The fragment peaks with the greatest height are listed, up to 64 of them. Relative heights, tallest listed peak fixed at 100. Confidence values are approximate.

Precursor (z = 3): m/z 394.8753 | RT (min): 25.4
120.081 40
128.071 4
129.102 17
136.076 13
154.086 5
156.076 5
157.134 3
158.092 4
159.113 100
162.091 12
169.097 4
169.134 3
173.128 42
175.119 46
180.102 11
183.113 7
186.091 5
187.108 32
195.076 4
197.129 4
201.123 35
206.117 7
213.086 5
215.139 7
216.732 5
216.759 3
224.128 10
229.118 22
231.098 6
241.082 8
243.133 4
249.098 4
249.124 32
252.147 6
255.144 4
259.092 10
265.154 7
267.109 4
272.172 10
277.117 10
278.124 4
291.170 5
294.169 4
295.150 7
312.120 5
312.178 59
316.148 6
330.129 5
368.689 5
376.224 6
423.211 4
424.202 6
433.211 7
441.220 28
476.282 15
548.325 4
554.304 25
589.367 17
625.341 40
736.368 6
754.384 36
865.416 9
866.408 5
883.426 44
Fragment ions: 159.113 int(SV-CO), 312.178 y2, 175.119 y1, 883.426 y7, 173.128 a2, 625.341 y5, 754.384 y6, 201.123 b2, 187.108 int(SV), 441.220 y3, 554.304 y4, 229.118 int(VE), 259.092 int(EE), 865.416 y7-H2O, 241.082 int(EE-H2O), 433.211 y7-H2O^2, 295.150 y2-NH3, 183.113 b2-H2O, 215.139 int(LE-CO), 736.368 y6-H2O, 316.148 int(SVE), 231.098 int(EE-CO), 368.689 y6-H2O^2, 866.408 y7-NH3, 312.120 int(EEA-H2O), 330.129 int(EEA), 158.092 y1-NH3, 249.098 int(EH-H2O), 243.133 int(LE), 267.109 int(EH), 294.169 y2-H2O, 169.097 int(SV-H2O), 423.211 y3-H2O
Leading candidate: ISVEEALEHR
Match confidence: 0.99
Theoretical neutral mass: 1181.6041 Da; Precursor error: +0.0 ppm; Intensity explained: 69%; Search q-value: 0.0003; Neutral mass: 1181.604 Da

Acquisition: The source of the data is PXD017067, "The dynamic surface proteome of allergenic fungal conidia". Conditions of this sample: organism: Alternaria alternata; material: resting conidia. Digestion was done with trypsin. Instrument of acquisition: Q Exactive.